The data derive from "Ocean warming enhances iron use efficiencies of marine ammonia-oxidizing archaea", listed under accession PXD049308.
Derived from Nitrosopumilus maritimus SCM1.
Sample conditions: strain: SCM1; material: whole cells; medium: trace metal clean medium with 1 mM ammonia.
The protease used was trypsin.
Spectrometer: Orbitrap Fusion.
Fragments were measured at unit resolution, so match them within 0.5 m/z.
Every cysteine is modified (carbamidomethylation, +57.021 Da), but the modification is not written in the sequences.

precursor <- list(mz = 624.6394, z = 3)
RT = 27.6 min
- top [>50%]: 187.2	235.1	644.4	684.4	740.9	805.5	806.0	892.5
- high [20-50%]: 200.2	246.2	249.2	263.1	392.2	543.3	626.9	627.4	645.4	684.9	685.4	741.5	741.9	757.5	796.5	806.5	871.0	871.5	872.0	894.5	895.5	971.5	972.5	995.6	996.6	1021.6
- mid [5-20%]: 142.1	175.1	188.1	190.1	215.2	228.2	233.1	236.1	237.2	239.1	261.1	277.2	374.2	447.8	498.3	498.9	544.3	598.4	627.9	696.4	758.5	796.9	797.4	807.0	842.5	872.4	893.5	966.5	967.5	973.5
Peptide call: MMELDGSITHITPAEAR
Confidence: almost certain
Chemical formula: C78H130N22O27S2
Monoisotopic mass: 1870.8917 Da
Precursor mass error: +2.5 ppm
Protein: DNA-directed RNA polymerase subunit beta (Nmar_0347, A9A459)
Protein's organism: Nitrosopumilus maritimus
Precursor neutral mass: 1870.896 Da
Assignments: y1+ (175.1) | y2-H2O+ (228.2) | a2+ (235.1) | y2+ (246.2) | b2+ (263.1) | b3+ (392.2) | y8++ (447.8) | y9++ (498.3) | y5+ (543.3) | y5+ isotope (544.3) | y11++ (598.4) | y12++ (626.9) | y6+ (644.4) | y6+ isotope (645.4) | y13++ (684.4) | y14++ (740.9) | y7+ (757.5) | y7+ isotope (758.5) | y15++ (805.5) | y16++ (871.0) | y8+ (894.5) | y8+ isotope (895.5) | y9+ (995.6) | y9+ isotope (996.6)